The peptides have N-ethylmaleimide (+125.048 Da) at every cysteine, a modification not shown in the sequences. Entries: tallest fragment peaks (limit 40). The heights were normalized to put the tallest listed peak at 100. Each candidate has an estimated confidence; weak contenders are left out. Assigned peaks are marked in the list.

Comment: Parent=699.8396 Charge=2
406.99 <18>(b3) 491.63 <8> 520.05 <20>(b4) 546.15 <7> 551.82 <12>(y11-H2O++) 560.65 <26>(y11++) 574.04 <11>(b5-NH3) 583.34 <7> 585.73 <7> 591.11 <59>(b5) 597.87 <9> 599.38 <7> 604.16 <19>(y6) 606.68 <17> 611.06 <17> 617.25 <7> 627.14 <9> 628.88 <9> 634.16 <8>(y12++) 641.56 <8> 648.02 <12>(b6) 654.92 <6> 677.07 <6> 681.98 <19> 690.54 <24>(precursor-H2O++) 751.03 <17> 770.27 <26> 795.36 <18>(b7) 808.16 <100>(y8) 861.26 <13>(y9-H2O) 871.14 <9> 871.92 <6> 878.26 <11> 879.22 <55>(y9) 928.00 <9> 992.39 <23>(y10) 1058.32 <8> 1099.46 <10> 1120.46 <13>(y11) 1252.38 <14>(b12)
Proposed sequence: MFQLAGFDEAAAK (confidence 99%)
Explained intensity: 65%; Backbone bonds with an ion: 8 of 12; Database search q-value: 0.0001; Order not fixed by the main ion series: D8-A12

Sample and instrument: Digested with trypsin. These are CID spectra acquired on Orbitrap Fusion Lumos. The fragment scans are low resolution (about ±0.5 m/z).